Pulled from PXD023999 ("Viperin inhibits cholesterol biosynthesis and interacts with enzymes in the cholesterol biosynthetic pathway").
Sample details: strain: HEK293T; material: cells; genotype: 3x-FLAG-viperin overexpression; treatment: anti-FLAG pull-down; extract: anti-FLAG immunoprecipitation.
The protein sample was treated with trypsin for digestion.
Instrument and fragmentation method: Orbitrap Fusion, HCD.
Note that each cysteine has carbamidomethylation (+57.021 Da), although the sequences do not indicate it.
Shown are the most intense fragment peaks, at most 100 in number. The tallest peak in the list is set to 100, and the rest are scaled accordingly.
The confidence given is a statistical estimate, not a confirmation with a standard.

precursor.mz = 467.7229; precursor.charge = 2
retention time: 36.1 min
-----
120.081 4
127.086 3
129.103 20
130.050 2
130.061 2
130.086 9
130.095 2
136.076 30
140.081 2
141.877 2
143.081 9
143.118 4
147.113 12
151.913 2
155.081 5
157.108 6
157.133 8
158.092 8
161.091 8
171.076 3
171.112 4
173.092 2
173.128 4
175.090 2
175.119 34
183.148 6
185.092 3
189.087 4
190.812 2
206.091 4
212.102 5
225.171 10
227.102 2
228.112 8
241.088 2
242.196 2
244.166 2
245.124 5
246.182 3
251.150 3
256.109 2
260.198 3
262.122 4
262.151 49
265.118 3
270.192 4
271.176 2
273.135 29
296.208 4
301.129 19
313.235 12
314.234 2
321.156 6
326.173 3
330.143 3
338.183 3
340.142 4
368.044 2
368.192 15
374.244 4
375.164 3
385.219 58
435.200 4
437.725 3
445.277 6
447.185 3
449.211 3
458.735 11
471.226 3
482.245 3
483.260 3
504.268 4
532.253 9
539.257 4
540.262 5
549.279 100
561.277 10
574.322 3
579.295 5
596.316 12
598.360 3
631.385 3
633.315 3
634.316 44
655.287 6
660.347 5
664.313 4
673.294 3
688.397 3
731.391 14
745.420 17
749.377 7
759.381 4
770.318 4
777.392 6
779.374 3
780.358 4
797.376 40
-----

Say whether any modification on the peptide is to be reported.
None.

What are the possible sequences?
HYGLSDSR
P(correct): 99%

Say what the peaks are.
- immonium Y, 136.076
- y1-H2O, 157.108
- y1-NH3, 158.092
- y1, 175.119
- y2-NH3, 245.124
- y2, 262.151
- a2, 273.135
- b2, 301.129
- b3-H2O, 340.142
- y4-NH3, 447.185
- b5-H2O, 540.262
- y6, 634.316
- b6-H2O, 655.287
- b6, 673.294
- y7-H2O, 779.374
- y7-NH3, 780.358
- y7, 797.376
Probably mixed in: RIDPNYR [z=2] - b2 270.192, y2 338.183, b3 385.219, y4 549.279, b5 596.316, b6 759.381, y6 777.392